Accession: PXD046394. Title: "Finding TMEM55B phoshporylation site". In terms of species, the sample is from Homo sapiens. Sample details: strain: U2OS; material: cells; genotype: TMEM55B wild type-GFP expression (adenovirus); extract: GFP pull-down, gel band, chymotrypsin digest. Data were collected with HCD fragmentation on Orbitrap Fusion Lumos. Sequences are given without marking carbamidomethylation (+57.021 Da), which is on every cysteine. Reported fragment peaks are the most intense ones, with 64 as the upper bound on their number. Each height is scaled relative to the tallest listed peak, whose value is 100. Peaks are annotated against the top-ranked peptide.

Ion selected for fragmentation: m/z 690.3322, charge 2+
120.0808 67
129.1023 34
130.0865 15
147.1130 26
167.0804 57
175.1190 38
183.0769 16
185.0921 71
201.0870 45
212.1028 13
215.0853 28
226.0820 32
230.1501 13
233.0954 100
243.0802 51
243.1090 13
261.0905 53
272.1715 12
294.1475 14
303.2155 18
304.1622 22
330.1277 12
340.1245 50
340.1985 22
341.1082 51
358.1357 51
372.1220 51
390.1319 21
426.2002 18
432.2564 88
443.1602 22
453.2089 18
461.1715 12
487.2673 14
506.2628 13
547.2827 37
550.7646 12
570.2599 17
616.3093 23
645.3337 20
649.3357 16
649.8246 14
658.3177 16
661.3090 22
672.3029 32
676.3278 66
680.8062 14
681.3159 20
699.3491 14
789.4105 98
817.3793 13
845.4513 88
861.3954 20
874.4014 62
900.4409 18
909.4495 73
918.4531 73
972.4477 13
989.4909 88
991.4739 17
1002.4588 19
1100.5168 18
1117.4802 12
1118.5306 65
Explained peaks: 147.11 (y1 +K), 294.15 (y2 +M[Oxidation]), 570.26 (y4 +FE), 909.45 (y7 +PNK), 243.11 (b2 +QN), 358.14 (b3 +D), 129.10 (y1-H2O), 130.09 (y1-NH3), 230.15 (y2-CH4SO), 506.26 (y4-CH4SO), 845.45 (y7-CH4SO), 226.08 (b2-NH3), 340.12 (b3-H2O), 341.11 (b3-NH3), 453.21 (b4-H2O), 340.20 (int PNK), 487.27 (int PNKF), 616.31 (int PNKFE), 120.08 (Imm-F)
Shortlist:
* QNDIPNKFEM[Oxidation]K: 0.99
PTMs: oxidation on M10; Calculated monoisotopic mass: 1378.6551 Da; Mass error: -3.8 ppm; Protein match: E3 ubiquitin-protein ligase NEDD4 (NEDD4, P46934); Protein positions: 955-965; Organism: Homo sapiens; Residues the ladder does not order: Q1-N2, P5-K7, F8-E9
Further peaks fit a co-eluting peptide: EMEAELEDERK [z=2] - 261.09 (b2), 303.22 (y2), 390.13 (b3), 432.26 (y3), 461.17 (b4), 547.28 (y4), 676.33 (y5), 789.41 (y6), 918.45 (y7), 989.49 (y8), 1118.53 (y9)